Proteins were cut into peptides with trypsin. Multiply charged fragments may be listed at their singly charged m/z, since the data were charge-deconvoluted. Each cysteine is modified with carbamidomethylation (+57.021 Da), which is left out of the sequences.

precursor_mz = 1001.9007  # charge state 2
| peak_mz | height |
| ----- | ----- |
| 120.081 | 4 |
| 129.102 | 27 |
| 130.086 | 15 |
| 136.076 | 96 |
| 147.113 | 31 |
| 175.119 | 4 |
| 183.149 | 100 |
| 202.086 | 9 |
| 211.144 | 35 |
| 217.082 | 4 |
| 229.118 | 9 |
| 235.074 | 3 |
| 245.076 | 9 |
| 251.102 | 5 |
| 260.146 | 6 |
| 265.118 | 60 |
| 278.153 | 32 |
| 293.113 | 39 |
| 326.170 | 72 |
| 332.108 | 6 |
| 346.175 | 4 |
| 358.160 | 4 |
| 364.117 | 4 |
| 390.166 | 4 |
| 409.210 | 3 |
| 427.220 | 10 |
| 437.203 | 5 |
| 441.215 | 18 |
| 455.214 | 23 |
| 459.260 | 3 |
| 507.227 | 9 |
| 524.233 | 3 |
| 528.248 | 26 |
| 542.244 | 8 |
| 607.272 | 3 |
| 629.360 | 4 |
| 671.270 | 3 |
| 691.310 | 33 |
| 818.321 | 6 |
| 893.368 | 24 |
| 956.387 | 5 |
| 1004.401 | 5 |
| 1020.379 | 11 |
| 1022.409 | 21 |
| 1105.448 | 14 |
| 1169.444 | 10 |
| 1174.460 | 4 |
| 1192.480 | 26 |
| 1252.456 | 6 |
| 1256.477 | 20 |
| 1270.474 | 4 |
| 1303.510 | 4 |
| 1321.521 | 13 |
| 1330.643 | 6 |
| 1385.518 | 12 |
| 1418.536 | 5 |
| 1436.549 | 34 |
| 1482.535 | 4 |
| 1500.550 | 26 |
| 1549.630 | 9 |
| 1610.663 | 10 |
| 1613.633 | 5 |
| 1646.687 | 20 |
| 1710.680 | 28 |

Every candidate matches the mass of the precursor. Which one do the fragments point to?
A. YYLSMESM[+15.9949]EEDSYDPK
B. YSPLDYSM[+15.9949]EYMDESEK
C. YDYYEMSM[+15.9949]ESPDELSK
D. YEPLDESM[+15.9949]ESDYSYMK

D = YEPLDESM[+15.9949]ESDYSYMK. b and y ion matches: 1 for A, 2 for B, 1 for C and 15 for D.

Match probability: 99%
Fragment ions: y1-H2O at 129.102, y1-NH3 at 130.086, Y immonium at 136.076, y1 at 147.113, internal-PL-CO at 183.149, internal-PL at 211.144, internal-ES at 217.082, internal-LD at 229.118, internal-SM[+15.9949] at 235.074, internal-DE at 245.076, internal-YS at 251.102, a2 at 265.118, y2 at 278.153, b2 at 293.113, internal-PLD at 326.170, internal-DES at 332.108, internal-LDE at 358.160, internal-ESM[+15.9949] at 364.117, b3 at 390.166, y3 at 441.215, internal-EPLD at 455.214, y4 at 528.248, internal-PLDES at 542.244, y5 at 691.310, y7 at 893.368, y8-H2O at 1004.401, y8 at 1022.409, y9-CH4SO at 1105.448, y9 at 1169.444, y10-CH4SO at 1192.480, y10 at 1256.477, y11-CH4SO at 1321.521, y11 at 1385.518, y12-CH4SO at 1436.549, y12-H2O at 1482.535, y12 at 1500.550, y13-CH4SO at 1549.630, y13 at 1613.633, y14-CH4SO at 1646.687, y14 at 1710.680